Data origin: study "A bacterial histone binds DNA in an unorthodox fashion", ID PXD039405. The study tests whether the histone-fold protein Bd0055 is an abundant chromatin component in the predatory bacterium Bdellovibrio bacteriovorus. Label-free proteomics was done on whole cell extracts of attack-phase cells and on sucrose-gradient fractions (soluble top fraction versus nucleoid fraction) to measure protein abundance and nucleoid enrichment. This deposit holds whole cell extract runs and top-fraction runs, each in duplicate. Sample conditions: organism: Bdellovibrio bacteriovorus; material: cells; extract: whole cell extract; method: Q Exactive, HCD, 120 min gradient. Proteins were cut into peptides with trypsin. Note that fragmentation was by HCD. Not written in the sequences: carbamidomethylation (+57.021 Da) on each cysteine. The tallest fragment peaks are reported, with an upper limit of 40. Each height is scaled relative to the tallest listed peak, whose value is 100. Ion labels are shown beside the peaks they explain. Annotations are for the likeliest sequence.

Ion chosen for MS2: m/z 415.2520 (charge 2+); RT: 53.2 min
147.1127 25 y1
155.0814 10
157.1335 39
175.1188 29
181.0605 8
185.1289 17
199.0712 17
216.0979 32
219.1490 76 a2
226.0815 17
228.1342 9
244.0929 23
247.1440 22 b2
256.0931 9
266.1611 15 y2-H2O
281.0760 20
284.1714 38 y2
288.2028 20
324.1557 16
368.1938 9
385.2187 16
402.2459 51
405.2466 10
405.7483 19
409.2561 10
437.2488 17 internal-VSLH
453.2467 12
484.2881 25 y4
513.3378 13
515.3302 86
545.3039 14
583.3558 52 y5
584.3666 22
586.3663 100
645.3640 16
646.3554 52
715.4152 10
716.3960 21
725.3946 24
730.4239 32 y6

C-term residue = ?
K, lysine.

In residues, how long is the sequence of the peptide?
Residue count: 7.

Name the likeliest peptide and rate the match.
1) VFVSLHK (high, 99%)

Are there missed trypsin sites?
No missed sites.

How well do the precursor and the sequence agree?
Against the calculated m/z of 415.2502, the error is +4.4 ppm.

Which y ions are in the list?
y1, y2, y4, y5 and y6.